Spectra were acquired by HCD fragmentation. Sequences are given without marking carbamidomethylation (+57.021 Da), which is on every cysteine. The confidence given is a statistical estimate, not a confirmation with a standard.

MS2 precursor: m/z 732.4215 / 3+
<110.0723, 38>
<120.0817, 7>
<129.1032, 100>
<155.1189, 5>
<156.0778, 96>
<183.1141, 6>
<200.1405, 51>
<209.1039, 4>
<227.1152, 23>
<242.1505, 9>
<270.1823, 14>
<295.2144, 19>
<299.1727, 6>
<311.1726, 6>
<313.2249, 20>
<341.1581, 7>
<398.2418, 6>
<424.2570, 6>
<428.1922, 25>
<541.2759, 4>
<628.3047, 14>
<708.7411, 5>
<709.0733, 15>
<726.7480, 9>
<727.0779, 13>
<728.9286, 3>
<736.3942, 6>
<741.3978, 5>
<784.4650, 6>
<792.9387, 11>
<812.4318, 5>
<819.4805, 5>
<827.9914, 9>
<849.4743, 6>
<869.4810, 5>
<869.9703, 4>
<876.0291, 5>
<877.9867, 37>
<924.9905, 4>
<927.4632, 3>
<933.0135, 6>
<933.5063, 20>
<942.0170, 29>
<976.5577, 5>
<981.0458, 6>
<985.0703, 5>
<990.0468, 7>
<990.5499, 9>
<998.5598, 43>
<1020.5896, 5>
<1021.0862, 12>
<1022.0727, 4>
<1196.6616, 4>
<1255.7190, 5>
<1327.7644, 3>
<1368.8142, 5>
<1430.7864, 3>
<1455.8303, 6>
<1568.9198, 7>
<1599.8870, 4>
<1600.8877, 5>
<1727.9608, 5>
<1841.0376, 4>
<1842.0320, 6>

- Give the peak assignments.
  156.0778: y(1)
200.1405: b(2)
998.5598: y(18)²⁺
110.0723: immonium H
877.9867: y(16)²⁺
942.0170: y(17)²⁺
428.1922: y(4)
227.1152: y(2)
933.5063: y(17)-NH3²⁺
313.2249: b(3)
295.2144: b(3)-H2O
628.3047: y(6)
727.0779: precursor-NH3³⁺ 13C
1021.0862: b(19)²⁺ 13C
792.9387: y(14)²⁺
827.9914: b(15)²⁺
990.5499: y(18)-NH3²⁺ 13C
726.7480: precursor-NH3³⁺
242.1505: LQ internal
341.1581: y(3)
120.0817: immonium F
990.0468: y(18)-NH3²⁺
299.1727: LQG internal
183.1141: b(2)-NH3
849.4743: y(15)²⁺
933.0135: y(17)-H2O²⁺
424.2570: b(4)-NH3
736.3942: y(13)²⁺
819.4805: b(15)-NH3²⁺
985.0703: b(18)²⁺
708.7411: y(19)³⁺
741.3978: y(7)
812.4318: y(8)
976.5577: b(18)-NH3²⁺
1020.5896: b(19)²⁺
869.4810: y(16)-NH3²⁺
541.2759: y(5)
209.1039: y(2)-H2O
927.4632: y(9)

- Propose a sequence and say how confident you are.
  AKLQGLLQFLRDALSISNAH
Estimated probability: 0.99
Next best: nothing close